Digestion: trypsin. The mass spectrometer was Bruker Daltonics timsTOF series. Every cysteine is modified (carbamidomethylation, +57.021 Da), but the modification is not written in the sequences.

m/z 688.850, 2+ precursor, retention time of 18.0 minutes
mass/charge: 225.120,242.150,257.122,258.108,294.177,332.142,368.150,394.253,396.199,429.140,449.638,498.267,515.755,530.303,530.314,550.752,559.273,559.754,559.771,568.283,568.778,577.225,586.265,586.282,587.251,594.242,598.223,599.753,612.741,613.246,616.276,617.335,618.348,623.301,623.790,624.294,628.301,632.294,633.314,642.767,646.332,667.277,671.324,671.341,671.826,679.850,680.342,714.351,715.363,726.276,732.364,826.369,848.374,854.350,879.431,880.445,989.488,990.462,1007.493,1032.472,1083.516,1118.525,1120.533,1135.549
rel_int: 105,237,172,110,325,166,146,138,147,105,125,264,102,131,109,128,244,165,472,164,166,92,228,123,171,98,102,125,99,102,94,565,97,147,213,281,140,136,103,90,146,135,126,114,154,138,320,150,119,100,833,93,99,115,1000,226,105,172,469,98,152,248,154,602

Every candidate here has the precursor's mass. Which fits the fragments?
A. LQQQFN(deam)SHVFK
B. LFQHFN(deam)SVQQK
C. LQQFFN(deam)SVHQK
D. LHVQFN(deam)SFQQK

Choice A (LQQQFN(deam)SHVFK).

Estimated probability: 0.99
Fragment matches: 879.43 (y7); 732.36 (y6); 1135.55 (y9); 617.34 (y5); 559.77 (y9-NH3++); 1007.49 (y8); 294.18 (y2); 680.34 (precursor-NH3++); 624.29 (y10-NH3++ iso1); 498.27 (b4); 1118.53 (y9-NH3); 559.27 (y9-H2O++); 242.15 (b2); 623.79 (y10-NH3++); 257.12 (int(QQ)); 990.46 (y8-NH3); 568.28 (y9++); 1083.52 (b9); 714.35 (y6-H2O); 623.30 (y10-H2O++); 628.30 (b5-NH3); 679.85 (precursor-H2O++); 530.31 (y4); 225.12 (b2-NH3); 989.49 (y8-H2O)